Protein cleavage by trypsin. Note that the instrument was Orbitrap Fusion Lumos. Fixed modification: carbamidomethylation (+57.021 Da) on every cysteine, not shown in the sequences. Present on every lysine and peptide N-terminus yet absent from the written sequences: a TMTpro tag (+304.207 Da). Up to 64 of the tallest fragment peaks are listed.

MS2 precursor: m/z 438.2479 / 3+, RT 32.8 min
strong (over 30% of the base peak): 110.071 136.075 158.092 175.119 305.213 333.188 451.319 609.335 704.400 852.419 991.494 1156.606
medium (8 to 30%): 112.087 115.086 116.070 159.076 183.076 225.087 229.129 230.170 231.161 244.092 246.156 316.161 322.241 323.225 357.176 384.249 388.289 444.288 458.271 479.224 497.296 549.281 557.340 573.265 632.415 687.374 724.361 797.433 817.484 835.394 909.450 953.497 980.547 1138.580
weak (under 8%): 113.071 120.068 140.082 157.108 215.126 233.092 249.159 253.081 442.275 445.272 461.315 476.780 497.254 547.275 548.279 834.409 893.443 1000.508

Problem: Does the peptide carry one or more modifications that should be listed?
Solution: No modifications to list.

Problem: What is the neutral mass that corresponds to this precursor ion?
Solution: 1311.722 Da, from (m/z − 1.00728) × 3.

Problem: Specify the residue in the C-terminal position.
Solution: That is arginine (R).

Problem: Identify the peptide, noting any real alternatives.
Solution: RQDLYSAR, almost certain, 99%

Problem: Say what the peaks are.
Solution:
112.087 → imm(R-NH3)
136.075 → imm(Y)
157.108 → y1-H2O
158.092 → y1-NH3
159.076 → internal SA
175.119 → y1
229.129 → y2-NH3
231.161 → b1++
244.092 → internal QD
246.156 → y2
305.213 → cleaved tag
316.161 → y3-NH3
333.188 → y3
357.176 → internal QDL
461.315 → b1
479.224 → y4-NH3
609.335 → y5
687.374 → b3-NH3
704.400 → b3
724.361 → y6
817.484 → b4
834.409 → y7-H2O
835.394 → y7-NH3
852.419 → y7
980.547 → b5

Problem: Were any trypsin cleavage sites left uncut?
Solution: It contains 1, located after R1.

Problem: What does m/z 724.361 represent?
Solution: That peak, m/z 724.361, is y6: the last 6 residues (DLYSAR), charge 1+.